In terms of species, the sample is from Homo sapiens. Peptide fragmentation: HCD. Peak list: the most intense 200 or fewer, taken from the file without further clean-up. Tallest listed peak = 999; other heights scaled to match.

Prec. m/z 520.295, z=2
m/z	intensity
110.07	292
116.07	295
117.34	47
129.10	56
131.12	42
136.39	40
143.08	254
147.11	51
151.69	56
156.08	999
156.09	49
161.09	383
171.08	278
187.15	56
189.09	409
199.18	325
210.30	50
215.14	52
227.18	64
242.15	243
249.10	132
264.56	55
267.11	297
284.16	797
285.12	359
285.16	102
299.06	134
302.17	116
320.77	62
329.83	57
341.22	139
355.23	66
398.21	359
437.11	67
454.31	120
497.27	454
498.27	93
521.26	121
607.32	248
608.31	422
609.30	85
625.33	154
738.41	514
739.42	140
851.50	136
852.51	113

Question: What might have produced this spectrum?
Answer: STLLQVLQ(deam)H - 99%

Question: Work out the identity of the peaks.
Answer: {"110.07": "Imm-H", "156.08": "y1", "161.09": "a2", "171.08": "b2-H2O", "187.15": "int(TL-CO)", "189.09": "b2", "199.18": "int(LL-CO)", "215.14": "int(TL)", "227.18": "int(LL)", "242.15": "int(LQ)", "267.11": "y2-H2O", "284.16": "b3-H2O", "285.12": "y2", "285.16": "b3-H2O isotope", "302.17": "b3", "341.22": "int(LQV)", "355.23": "int(LLQ)", "398.21": "y3", "454.31": "int(LLQV)", "497.27": "y4", "498.27": "y4 isotope", "608.31": "y5-NH3", "625.33": "y5", "738.41": "y6", "739.42": "y6 isotope", "851.50": "y7", "852.51": "y7 isotope"}